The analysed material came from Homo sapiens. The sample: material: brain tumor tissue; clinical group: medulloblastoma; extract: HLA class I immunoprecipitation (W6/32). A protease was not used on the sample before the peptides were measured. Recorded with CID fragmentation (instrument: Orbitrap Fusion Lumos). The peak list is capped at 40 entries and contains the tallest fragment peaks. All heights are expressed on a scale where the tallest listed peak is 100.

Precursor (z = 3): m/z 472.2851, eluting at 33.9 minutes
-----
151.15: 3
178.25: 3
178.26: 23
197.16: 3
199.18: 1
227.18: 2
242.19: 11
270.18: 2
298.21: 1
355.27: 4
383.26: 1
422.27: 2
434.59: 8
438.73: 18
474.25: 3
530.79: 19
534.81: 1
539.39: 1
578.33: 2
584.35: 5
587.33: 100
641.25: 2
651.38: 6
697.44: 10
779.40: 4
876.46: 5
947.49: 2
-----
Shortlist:
#1 IKIIAPPERKYS: high
PTMs: none
Elemental formula: C66H111N17O17
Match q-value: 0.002
Observed mass: 1413.833 Da
Peak assignments:
-----
151.15: 3 [?]
178.25: 3 [?]
178.26: 23 [?]
197.16: 3 [?]
199.18: 1 [internal II-CO]
227.18: 2 [internal II]
242.19: 11 [b2+]
270.18: 2 [?]
298.21: 1 [internal IIA]
355.27: 4 [b3+]
383.26: 1 [?]
422.27: 2 [?]
434.59: 8 [y11+++]
438.73: 18 [y7++]
474.25: 3 [y8++]
530.79: 19 [y9++]
534.81: 1 [?]
539.39: 1 [b5+]
578.33: 2 [y10-H2O++]
584.35: 5 [?]
587.33: 100 [y10++]
641.25: 2 [?]
651.38: 6 [y11++]
697.44: 10 [?]
779.40: 4 [y6+]
876.46: 5 [y7+]
947.49: 2 [y8+]
-----